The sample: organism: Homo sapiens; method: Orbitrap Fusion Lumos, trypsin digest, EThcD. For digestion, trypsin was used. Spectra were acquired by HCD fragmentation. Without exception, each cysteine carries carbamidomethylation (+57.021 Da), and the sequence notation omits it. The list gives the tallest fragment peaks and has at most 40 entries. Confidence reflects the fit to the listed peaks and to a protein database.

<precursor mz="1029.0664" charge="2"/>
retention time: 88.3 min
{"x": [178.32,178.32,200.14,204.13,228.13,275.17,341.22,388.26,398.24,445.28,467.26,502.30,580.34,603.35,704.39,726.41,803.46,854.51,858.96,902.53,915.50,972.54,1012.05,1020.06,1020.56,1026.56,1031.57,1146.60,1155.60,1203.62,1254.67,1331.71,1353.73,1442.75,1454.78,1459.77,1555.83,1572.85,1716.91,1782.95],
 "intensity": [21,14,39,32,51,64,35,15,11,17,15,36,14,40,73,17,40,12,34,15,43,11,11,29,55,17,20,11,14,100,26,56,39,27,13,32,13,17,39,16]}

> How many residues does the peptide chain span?
21 residues in total.

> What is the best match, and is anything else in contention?
NLLGSLQKGDEVVTTGGIAGK, probability 99%

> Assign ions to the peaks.
204.13 = y2 | 275.17 = y3 | 388.26 = y4 | 445.28 = y5 | 502.30 = y6 | 603.35 = y7 | 704.39 = y8 | 803.46 = y9 | 902.53 = y10 | 1031.57 = y11 | 1146.60 = y12 | 1203.62 = y13 | 1331.71 = y14 | 1459.77 = y15 | 1572.85 = y16 | 1716.91 = y18 | 858.96 = y18^2 | 915.50 = y19^2 | 228.13 = b2 | 341.22 = b3 | 398.24 = b4 | 726.41 = b7 | 854.51 = b8 | 1026.56 = b10 | 1155.60 = b11 | 1254.67 = b12 | 1353.73 = b13 | 1454.78 = b14 | 1555.83 = b15 | 1782.95 = b18 | 1442.75 = y15-NH3 | 467.26 = b5-H2O | 580.34 = b6-H2O | 200.14 = a2 | 1020.06 = precursor-H2O^2 | 1020.56 = precursor-NH3^2

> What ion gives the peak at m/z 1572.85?
The annotation at m/z 1572.85 is y16, which stands for the last 16 residues (LQKGDEVVTTGGIAGK), charge 1+.

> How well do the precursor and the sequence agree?
Calc. m/z 1029.0655, error +0.9 ppm.

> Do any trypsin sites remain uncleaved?
Count: 1. Location: after K8.